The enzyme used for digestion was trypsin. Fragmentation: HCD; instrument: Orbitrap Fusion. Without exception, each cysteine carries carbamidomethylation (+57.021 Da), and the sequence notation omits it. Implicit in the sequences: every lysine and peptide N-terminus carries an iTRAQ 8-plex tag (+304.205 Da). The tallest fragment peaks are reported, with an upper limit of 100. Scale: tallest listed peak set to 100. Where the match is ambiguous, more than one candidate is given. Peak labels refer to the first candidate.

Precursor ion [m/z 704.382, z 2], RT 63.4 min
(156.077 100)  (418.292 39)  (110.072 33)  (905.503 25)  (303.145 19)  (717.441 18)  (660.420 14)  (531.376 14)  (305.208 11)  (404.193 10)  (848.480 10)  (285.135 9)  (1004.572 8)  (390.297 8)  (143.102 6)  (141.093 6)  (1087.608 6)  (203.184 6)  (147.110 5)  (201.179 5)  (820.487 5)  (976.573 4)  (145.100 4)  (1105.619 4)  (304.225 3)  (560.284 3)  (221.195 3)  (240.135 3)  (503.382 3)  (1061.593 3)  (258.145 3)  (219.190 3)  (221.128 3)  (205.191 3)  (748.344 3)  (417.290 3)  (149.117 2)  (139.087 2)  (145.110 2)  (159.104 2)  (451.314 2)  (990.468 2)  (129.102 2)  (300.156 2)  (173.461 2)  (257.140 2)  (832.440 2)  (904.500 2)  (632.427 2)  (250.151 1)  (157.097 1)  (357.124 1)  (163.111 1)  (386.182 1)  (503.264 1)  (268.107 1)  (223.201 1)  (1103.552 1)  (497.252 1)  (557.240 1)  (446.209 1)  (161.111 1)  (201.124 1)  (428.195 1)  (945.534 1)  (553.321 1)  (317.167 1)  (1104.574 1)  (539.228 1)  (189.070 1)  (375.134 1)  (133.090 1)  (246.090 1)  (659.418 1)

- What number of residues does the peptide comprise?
  It contains 10 residues.

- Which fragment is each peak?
  imm H (110.072), internal GV-CO (129.102), y1 (156.077), internal GV (157.097), internal GM (189.070), internal VT (201.124), internal GVT-H2O (240.135), internal GMG (246.090), internal GVT (258.145), y2-H2O (285.135), internal LEG (300.156), y2 (303.145), internal EGMG (375.134), y3-H2O (386.182), a1 (390.297), y3 (404.193), b1 (418.292), y4 (503.264), a2 (503.382), b2 (531.376), y5 (560.284), a3 (632.427), b3 (660.420), b4 (717.441), y7 (748.344), a5 (820.487), b5 (848.480), b6 (905.503), a7 (976.573), y9 (990.468), b7 (1004.572), b8-H2O (1087.608), b8 (1105.619)

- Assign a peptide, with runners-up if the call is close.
  ILEGMGVTFH
Confidence: very strong

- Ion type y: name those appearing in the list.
  y1, y2, y3, y4, y5, y7 and y9.

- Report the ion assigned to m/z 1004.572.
  Peak at m/z 1004.572, assigned b7: the first 7 residues (ILEGMGV), charge 1+.

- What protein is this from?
  Titin (A0A8D0P1X1), residues 1257 to 1266 (shared; other genes: 31).